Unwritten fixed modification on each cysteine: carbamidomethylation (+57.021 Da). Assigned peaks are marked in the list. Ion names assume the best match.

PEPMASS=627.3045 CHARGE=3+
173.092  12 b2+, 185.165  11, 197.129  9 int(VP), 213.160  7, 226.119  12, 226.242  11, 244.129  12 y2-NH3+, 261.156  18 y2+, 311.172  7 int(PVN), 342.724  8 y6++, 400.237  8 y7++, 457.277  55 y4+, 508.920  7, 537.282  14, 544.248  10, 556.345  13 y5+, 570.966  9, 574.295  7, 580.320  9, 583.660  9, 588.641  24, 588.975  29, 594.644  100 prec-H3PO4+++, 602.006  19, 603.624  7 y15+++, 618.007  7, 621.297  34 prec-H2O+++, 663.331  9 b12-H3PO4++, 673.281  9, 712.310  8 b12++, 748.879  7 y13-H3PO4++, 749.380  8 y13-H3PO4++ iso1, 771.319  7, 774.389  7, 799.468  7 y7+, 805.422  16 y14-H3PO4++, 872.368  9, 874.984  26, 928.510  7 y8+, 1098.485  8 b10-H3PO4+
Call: ATLS[Phospho]HNFTEDKVPVNK
Confidence: fair, 65%
Runners-up: ATLSHNFT[Phospho]EDKVPVNK - speculative, 30%
Same sequence; the site is what is uncertain.
Measured neutral mass: 1878.892 Da

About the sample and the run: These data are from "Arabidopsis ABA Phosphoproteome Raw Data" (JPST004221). Species: Arabidopsis thaliana. Sample details: strain: Col-0; genotype: wild type; material: shoot; treatment: abscisic acid (ABA); dose: 50 µM; time: 90 min; extract: phosphopeptide enrichment (HAMMOC). The proteins had been digested by trypsin. Acquisition details: instrument Q Exactive, fragmentation HCD.